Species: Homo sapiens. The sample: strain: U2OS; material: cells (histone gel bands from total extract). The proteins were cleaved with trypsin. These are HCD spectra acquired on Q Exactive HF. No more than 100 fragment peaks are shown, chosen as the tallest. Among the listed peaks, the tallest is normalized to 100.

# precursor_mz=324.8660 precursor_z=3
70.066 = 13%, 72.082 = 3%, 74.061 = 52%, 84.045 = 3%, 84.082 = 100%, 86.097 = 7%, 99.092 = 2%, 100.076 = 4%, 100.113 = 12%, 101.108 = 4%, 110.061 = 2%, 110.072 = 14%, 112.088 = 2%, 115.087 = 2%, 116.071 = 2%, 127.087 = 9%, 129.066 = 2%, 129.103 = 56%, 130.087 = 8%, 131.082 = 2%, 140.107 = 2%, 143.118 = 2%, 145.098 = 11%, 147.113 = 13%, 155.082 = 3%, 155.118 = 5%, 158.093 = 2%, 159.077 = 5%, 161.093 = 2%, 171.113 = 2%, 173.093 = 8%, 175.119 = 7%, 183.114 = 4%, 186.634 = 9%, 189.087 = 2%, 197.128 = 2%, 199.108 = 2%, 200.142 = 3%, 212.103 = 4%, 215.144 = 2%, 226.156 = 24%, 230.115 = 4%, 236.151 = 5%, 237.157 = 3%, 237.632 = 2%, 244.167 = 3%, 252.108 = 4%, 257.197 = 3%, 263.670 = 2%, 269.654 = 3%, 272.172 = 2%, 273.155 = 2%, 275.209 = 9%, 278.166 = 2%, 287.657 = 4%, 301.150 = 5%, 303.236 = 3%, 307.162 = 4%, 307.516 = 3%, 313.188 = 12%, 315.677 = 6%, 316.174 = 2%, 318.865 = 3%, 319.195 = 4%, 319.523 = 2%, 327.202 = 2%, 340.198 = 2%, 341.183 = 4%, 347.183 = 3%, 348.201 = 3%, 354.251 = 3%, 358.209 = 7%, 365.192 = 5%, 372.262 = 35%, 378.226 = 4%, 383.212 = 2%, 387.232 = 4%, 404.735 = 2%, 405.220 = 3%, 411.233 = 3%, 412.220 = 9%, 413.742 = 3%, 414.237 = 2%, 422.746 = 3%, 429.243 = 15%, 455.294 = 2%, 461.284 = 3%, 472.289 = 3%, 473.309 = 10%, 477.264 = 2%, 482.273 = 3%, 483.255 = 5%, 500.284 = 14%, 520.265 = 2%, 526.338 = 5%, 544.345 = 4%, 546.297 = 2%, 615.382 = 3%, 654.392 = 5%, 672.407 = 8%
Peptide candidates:
- KATGAATPKK	0.99
PTMs: none; Calculated mass: 971.5764 Da; Matched intensity: 75%; Bonds covered: 9 of 9; Source protein: Histone H1.4 (H1-4, P10412); Position in protein: 140-149; Organism: Homo sapiens; Observed mass: 971.576 Da; Order not shown by the fragments: none
Peak identities: 84.082 (immonium K-NH3), 129.103 (y1-H2O), 74.061 (y1^2+), 372.262 (y3), 226.156 (int(PK)), 429.243 (b5), 500.284 (b6), 147.113 (y1), 70.066 (immonium P), 145.098 (int(AT-CO)), 473.309 (y4), 275.209 (y2), 412.220 (b5-NH3), 186.634 (y3^2+), 130.087 (y1-NH3), 672.407 (y7), 173.093 (int(AT)), 358.209 (b4), 654.392 (y7-H2O), 301.150 (int(ATGA)), 526.338 (y5-H2O), 483.255 (b6-NH3), 159.077 (int(TG)), 183.114 (b2-NH3), 378.226 (y8-H2O^2+), 341.183 (b4-NH3), 230.115 (int(ATG)), 387.232 (y8^2+), 544.345 (y5), 212.103 (int(ATG-H2O)), 101.108 (a1), 319.195 (precursor-NH3^3+), 318.865 (precursor-H2O^3+), 237.157 (y4^2+), 615.382 (y6), 472.289 (a6), 482.273 (b6-H2O), 200.142 (b2), 155.082 (int(AT-H2O)), 257.197 (y2-H2O), 354.251 (y3-H2O), 422.746 (y9^2+), 411.233 (b5-H2O), 413.742 (b9^2+), 327.202 (int(TPK)), 404.735 (b9-H2O^2+), 263.670 (y5-H2O^2+), 455.294 (y4-H2O), 414.237 (y9-NH3^2+), 340.198 (b4-H2O), 171.113 (int(TP-CO)), 129.066 (int(GA)), 199.108 (int(TP)), 131.082 (int(TG-CO))